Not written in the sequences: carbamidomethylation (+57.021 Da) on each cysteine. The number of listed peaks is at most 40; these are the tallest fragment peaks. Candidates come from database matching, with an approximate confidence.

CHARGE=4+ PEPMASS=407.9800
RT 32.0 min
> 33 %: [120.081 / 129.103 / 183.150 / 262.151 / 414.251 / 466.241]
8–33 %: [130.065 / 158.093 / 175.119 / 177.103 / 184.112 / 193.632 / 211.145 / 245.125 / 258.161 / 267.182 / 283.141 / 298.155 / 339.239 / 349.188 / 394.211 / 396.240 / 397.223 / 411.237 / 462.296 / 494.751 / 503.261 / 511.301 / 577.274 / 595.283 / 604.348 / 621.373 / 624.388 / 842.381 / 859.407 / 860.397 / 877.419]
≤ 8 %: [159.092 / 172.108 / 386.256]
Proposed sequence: KWVPIKPGQQ(deam)GFSR - strong, 95%
Modifications: deamidation on Q10
Monoisotopic mass: 1627.8835 Da
Precursor error: +4.6 ppm
Explained intensity: 74%
Organism: Homo sapiens
Precursor neutral mass: 1627.891 Da
Residues the ladder does not order: K1-W2, P7-Q9, G11-F12
Peak assignments: y4 = 466.24, y2 = 262.15, b3 = 414.25, F immonium = 120.08, PI-CO internal = 183.15, y1 = 175.12, PIKPGQ internal = 621.37, y5-H2O = 577.27, b2-NH3 = 298.16, b5 = 624.39, y5 = 595.28, b4 = 511.30, y2-NH3 = 245.13, PGQ internal = 283.14, b3-H2O = 396.24, y9 2+ = 503.26, y8 = 877.42, PIK internal = 339.24, y9-NH3 2+ = 494.75, y8-NH3 = 860.40, KPGQ internal = 411.24, b2 2+ = 158.09, PI internal = 211.15, b3-NH3 = 397.22, y8-H2O = 859.41, W immonium = 159.09, a3 = 386.26

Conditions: The material is from Homo sapiens. Peptides were generated by digestion with trypsin. The experiment used HCD for fragmentation.